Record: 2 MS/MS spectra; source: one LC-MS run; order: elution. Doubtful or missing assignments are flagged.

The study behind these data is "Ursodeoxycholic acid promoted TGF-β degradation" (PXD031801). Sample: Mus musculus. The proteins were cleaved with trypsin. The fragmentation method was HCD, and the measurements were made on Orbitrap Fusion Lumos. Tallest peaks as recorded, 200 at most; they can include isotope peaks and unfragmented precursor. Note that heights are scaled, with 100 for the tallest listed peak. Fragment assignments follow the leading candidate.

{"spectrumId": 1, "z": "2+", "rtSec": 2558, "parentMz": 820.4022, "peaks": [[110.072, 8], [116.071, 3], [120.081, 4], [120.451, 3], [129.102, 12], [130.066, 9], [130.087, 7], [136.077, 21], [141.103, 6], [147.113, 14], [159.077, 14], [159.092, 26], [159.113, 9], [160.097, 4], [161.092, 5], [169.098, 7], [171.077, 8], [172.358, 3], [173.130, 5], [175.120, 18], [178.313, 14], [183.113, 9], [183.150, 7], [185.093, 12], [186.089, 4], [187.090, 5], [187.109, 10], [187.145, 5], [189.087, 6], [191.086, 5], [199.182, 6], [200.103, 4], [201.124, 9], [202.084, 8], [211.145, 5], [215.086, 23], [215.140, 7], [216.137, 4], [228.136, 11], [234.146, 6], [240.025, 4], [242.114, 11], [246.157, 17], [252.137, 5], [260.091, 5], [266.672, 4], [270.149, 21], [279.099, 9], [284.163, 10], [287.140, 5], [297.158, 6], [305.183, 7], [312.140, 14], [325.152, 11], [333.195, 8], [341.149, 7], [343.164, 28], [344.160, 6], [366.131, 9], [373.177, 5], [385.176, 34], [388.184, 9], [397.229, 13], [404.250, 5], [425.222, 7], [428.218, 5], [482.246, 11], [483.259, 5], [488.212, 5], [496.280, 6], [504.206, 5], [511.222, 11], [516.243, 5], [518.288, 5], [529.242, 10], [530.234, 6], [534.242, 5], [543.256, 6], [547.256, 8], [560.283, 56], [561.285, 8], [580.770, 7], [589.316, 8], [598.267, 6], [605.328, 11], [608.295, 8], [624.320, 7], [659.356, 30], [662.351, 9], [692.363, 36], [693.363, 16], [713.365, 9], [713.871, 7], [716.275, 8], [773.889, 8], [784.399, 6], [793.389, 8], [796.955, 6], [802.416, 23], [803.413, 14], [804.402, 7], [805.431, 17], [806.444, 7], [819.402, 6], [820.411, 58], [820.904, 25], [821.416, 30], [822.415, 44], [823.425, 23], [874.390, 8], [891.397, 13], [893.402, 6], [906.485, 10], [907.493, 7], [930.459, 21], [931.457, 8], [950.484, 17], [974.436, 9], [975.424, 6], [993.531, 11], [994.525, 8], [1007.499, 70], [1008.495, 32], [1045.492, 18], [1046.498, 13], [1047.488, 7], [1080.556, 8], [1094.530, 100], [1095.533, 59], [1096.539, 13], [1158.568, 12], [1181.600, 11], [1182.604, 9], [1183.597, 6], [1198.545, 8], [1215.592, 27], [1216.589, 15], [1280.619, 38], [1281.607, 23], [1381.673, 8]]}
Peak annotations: 175.120 is y1 | 662.351 is y6 | 793.389 is y7 | 930.459 is y8 | 1045.492 is y9 | 1158.568 is y10 | 1215.592 is y11 | 608.295 is y11^2+ | 713.365 is y13^2+ | 215.086 is b2 | 312.140 is b3 | 425.222 is b4 | 482.246 is b5 | 287.140 is y2-17 | 1198.545 is y11-17 | 516.243 is b10-18^2+ | 187.090 is a2 | 397.229 is a4 | 820.411 is parent^2+ | 110.072 is imm(H) | 713.871 is y13^2+ 13C | 931.457 is y8 13C | 1046.498 is y9 13C | 1216.589 is y11 13C
Sequence: (+26.02)-MGPLGLDHMASSIER
Probability: 35%
Lower-ranked matches: none close

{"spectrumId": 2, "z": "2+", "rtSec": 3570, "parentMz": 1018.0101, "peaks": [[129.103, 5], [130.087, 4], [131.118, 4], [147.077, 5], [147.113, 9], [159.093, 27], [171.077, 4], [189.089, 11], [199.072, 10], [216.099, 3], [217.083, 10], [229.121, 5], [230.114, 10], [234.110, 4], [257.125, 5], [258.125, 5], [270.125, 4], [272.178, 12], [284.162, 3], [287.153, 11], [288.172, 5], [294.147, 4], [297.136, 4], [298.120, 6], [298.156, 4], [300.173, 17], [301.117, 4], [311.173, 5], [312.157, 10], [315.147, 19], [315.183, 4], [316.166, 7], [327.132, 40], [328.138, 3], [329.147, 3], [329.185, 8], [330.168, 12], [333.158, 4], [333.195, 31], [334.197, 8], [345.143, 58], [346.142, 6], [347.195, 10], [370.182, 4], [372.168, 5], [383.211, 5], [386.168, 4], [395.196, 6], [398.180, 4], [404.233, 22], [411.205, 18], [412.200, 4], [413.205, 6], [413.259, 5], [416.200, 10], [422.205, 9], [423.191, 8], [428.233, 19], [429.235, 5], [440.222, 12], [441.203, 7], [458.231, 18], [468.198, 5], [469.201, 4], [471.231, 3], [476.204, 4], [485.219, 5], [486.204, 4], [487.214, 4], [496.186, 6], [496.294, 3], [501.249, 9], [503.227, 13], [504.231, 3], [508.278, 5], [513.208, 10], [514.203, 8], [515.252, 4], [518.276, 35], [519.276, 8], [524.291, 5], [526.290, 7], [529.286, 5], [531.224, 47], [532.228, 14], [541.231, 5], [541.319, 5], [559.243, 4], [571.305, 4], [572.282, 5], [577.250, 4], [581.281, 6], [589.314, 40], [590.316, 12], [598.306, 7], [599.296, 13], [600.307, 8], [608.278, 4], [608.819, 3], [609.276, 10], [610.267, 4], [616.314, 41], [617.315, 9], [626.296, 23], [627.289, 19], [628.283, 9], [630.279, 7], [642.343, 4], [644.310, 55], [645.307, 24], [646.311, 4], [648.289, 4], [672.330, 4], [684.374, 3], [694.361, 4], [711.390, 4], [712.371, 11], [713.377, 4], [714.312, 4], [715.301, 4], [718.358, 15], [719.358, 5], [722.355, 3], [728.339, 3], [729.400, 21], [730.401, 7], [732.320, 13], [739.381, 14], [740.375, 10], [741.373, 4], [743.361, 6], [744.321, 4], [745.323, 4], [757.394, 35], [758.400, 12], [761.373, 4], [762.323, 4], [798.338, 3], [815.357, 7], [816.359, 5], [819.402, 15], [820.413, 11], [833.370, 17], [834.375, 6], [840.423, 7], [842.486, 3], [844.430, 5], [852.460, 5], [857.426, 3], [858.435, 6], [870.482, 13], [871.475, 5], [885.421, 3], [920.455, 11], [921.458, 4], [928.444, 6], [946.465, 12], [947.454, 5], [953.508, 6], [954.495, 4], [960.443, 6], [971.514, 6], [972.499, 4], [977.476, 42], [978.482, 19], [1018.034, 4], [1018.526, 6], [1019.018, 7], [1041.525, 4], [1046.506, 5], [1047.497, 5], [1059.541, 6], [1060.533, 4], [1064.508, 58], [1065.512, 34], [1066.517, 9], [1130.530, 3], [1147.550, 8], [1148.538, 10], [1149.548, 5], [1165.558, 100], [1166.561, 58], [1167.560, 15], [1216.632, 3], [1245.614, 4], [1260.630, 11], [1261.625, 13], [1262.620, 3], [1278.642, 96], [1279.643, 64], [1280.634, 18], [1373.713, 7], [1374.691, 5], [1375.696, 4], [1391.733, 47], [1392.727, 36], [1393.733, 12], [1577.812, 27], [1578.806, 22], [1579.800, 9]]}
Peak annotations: 147.113 is y1 | 333.195 is y2 | 404.233 is y3 | 518.276 is y4 | 589.314 is y5 | 718.358 is y6 | 819.402 is y7 | 920.455 is y8 | 977.476 is y9 | 1064.508 is y10 | 1165.558 is y11 | 1278.642 is y12 | 1391.733 is y13 | 1577.812 is y14 | 229.121 is b2 | 330.168 is b3 | 458.231 is b4 | 644.310 is b5 | 757.394 is b6 | 870.482 is b7 | 1216.632 is b11 | 129.103 is y1-18 | 130.087 is y1-17 | 315.183 is y2-18 | 316.166 is y2-17 | 501.249 is y4-17 | 572.282 is y5-17 | 960.443 is y9-17 | 1046.506 is y10-18 | 1147.550 is y11-18 | 1148.538 is y11-17 | 1260.630 is y12-18 | 1261.625 is y12-17 | 1373.713 is y13-18 | 1374.691 is y13-17 | 844.430 is y15-18^2+ | 312.157 is b3-18 | 440.222 is b4-18 | 441.203 is b4-17 | 626.296 is b5-18 | 627.289 is b5-17 | 739.381 is b6-18 | 740.375 is b6-17 | 852.460 is b7-18 | 953.508 is b8-18 | 954.495 is b8-17 | 1041.525 is b9-17 | 616.314 is a5 | 729.400 is a6 | 842.486 is a7 | 171.077 is TS-18 internal | 189.089 is TS internal | 199.072 is N(+0.98)T-18 internal | 217.083 is N(+0.98)T internal | 230.114 is TQ internal | 257.125 is ANA internal | 258.125 is AW internal | 272.178 is WL-28 internal | 287.153 is QW-28 internal | 300.173 is WL internal | 315.147 is QW internal | 327.132 is N(+0.98)TQ-18 internal | 345.143 is N(+0.98)TQ internal | 372.168 is NAW internal | 386.168 is EANA internal | 413.259 is WLL internal | 428.233 is QWL internal | 531.224 is N(+0.98)TQW internal | 541.319 is QWLL internal | 159.093 is imm(W) | 328.138 is N(+0.98)TQ-18 internal 13C | 334.197 is y2 13C | 429.235 is QWL internal 13C | 519.276 is y4 13C | 532.228 is N(+0.98)TQW internal 13C | 590.316 is y5 13C | 617.315 is a5 13C | 645.307 is b5 13C | 646.311 is b5 13C2 | 719.358 is y6 13C | 730.401 is a6 13C | 741.373 is b6-17 13C | 758.400 is b6 13C | 921.458 is y8 13C | 978.482 is y9 13C | 1065.512 is y10 13C | 1066.517 is y10 13C2 | 1149.548 is y11-17 13C | 1166.561 is y11 13C | 1167.560 is y11 13C2 | 1262.620 is y12-17 13C | 1279.643 is y12 13C | 1375.696 is y13-17 13C | 1392.727 is y13 13C | 1393.733 is y13 13C2 | 1578.806 is y14 13C | 1579.800 is y14 13C2
Sequence: IN(+0.98)TQWLLTSGTTEANAWK
Probability: 98%
Lower-ranked matches: none close
From protein: Streptavidin (P22629); Location: 128-145; Species: Streptomyces avidinii; Order taken from the database: I1-N2